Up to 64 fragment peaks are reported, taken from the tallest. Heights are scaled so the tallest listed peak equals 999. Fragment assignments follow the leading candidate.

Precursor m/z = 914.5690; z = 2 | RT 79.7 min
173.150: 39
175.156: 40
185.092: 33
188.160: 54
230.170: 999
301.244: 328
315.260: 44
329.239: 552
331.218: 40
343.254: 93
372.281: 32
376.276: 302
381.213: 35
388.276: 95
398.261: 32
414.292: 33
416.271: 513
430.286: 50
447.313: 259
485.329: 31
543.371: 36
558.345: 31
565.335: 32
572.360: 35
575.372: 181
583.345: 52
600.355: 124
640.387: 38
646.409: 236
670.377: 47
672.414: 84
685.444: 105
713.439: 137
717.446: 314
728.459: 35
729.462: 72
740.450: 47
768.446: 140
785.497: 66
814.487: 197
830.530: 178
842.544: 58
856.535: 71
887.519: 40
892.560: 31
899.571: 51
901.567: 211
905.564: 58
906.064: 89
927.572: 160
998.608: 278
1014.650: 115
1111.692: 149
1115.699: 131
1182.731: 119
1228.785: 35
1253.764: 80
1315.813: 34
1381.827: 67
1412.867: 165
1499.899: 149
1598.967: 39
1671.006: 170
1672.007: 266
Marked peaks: y_1 (376.28); y_2 (447.31); y_3 (575.37); y_4 (646.41); y_5 (717.45); y_6 (830.53); y_7 (901.57); y_8 (1014.65); y_9 (1115.70); y_10 (1228.79); y_11 (1315.81); y_12 (1412.87); y_13 (1499.90); b_1 (329.24); b_2 (416.27); b_4 (600.36); b_5 (713.44); b_6 (814.49); b_7 (927.57); b_8 (998.61); b_9 (1111.69); b_10 (1182.73); b_11 (1253.76); b_12 (1381.83); y_2-NH3 (430.29); b_2-H2O (398.26); a_1 (301.24); a_2 (388.28); a_3 (485.33); a_4 (572.36); a_5 (685.44); a_7 (899.57); precursor-H2O²⁺ (905.56); precursor-NH3²⁺ (906.06); internal SP (185.09); internal PSLTLA (583.35); tag ion (230.17)
Likeliest peptide: (tmt)-VSPSLTLAIAAQAK(tmt)
Conf.: 99%
Elemental formula: C77[13C]8H148N18[15N]2O23; Monoisotopic mass: 1827.1235 Da; Precursor mass error: -0.0 ppm; Bonds covered: 13 of 13; Source protein: Aminotransferase (Synpcc7942_2545, Q31K44); Protein positions: 10-23; Protein's organism: Synechococcus elongatus; Order not shown by the fragments: none

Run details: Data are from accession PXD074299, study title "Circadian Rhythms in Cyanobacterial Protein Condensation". Derived from Synechococcus elongatus PCC 7942 = FACHB-805. Conditions of this sample: strain: PCC 7942; time: dusk; extract: soluble supernatant fraction. The protease used was trypsin. Mass spectrometer Orbitrap Fusion Lumos, fragmentation HCD.